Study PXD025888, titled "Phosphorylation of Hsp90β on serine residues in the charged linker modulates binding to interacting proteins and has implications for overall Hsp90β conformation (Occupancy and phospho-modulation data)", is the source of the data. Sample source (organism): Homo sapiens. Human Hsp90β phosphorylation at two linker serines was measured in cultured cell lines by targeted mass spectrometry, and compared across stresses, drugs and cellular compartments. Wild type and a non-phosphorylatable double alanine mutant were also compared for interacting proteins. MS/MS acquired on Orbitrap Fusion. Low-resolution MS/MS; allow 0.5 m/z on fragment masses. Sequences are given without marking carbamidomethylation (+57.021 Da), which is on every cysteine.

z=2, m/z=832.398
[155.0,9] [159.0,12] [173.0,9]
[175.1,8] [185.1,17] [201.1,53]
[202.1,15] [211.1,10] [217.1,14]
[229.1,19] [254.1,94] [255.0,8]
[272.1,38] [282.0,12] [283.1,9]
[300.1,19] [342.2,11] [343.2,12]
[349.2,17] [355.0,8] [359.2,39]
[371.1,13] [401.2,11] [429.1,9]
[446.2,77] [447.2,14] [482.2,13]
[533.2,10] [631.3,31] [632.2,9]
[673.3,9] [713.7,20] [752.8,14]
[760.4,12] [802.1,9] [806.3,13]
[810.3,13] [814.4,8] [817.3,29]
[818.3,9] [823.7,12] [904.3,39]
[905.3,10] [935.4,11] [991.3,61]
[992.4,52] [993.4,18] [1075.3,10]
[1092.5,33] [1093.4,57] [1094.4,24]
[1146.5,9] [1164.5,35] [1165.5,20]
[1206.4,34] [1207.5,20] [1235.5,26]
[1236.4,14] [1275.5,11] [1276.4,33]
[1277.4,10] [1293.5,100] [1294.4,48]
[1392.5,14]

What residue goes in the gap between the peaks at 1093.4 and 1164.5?
Here the gap is 71.1, a match for alanine (A) with its residue mass of 71.0.

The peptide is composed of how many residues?
Peptide length = 17 residues.

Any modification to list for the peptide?
Yes. Modification list: a heavy SILAC label on K17.

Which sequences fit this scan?
  EVAEAATGEDASSPPPK[Label:13C(6)15N(2)]: 0.99

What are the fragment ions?
155.0 y1, 349.2 y3, 446.2 y4, 533.2 y5, 806.3 y8, 935.4 y9, 1093.4 y11, 1164.5 y12, 1235.5 y13, 229.1 b2, 300.1 b3, 429.1 b4, 673.3 y7-H2O, 1146.5 y12-H2O, 211.1 b2-H2O, 282.0 b3-H2O, 482.2 b5-H2O, 201.1 a2, 272.1 a3, 401.2 a4, 447.2 y4 M+1, 1094.4 y11 M+1, 1165.5 y12 M+1, 1236.4 y13 M+1

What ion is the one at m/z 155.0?
Ion: y1. m/z: 155.0. Corresponds to the last residue (K), charge 1+.

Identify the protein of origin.
Synaptic vesicle membrane protein VAT-1 homolog (VAT1, Q99536), residues 6 to 22.

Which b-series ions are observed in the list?
b2, b3 and b4.

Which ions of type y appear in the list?
y1, y3, y4, y5, y8, y9, y11, y12 and y13.